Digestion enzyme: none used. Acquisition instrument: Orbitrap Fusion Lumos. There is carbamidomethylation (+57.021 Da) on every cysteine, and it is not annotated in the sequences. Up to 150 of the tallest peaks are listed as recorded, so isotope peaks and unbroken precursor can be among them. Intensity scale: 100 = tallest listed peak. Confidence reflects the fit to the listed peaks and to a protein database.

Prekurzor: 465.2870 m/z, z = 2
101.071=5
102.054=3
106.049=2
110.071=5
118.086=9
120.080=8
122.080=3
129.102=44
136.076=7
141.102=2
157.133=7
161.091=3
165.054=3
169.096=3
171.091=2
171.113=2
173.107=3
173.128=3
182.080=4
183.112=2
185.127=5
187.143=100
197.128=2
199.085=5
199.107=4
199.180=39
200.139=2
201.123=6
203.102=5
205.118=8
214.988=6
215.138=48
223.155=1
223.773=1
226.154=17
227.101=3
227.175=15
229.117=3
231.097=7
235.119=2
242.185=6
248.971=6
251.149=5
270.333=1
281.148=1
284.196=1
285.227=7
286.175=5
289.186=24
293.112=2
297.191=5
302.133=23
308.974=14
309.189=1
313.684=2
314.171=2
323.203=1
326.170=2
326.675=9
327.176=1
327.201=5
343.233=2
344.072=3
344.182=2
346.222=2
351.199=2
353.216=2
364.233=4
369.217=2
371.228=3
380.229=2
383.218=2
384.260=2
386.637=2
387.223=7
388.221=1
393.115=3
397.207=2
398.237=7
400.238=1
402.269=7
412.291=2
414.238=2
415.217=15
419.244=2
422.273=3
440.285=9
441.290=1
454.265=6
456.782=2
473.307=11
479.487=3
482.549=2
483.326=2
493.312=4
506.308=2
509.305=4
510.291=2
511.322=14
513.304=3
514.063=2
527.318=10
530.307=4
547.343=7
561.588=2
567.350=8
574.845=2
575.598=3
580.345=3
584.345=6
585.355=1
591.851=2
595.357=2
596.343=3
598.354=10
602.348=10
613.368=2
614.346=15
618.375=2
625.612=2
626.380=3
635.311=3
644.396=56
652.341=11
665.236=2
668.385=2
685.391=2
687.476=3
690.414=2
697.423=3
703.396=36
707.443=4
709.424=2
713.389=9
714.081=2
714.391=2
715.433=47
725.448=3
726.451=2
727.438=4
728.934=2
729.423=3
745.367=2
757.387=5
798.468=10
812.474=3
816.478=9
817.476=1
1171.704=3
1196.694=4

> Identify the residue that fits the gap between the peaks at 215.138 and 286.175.
Subtraction gives 71.037, which matches the residue mass of alanine (A) (71.037).

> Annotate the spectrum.
118.086 (y1 +V), 205.118 (y2 +S), 419.244 (y4 +TL), 547.343 (y5 +K), 644.396 (y6 +P), 715.433 (y7 +A), 215.138 (b2 +TL), 286.175 (b3 +A), 511.322 (b5 +PK), 725.448 (b7 +TL), 626.380 (y6-H2O), 697.423 (y7-H2O), 197.128 (b2-H2O), 493.312 (b5-H2O), 707.443 (b7-H2O), 398.237 (b8-NH3^2+), 187.143 (a2), 483.326 (a5), 297.191 (internal-APK), 309.189 (internal-PKT-H2O), 327.201 (internal-PKT), 343.233 (internal-KTL), 440.285 (internal-PKTL), 527.318 (internal-PKTLS), 441.290 (internal-PKTL M+1), 726.451 (b7 M+1)

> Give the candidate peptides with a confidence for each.
TLAPKTLSV
Probability correct: 0.99

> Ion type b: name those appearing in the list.
b2, b3, b5 and b7.

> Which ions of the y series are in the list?
y1, y2, y4, y5, y6 and y7.

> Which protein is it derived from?
PEST proteolytic signal-containing nuclear protein (PCNP, Q8WW12, Homo sapiens), residues 101 to 109.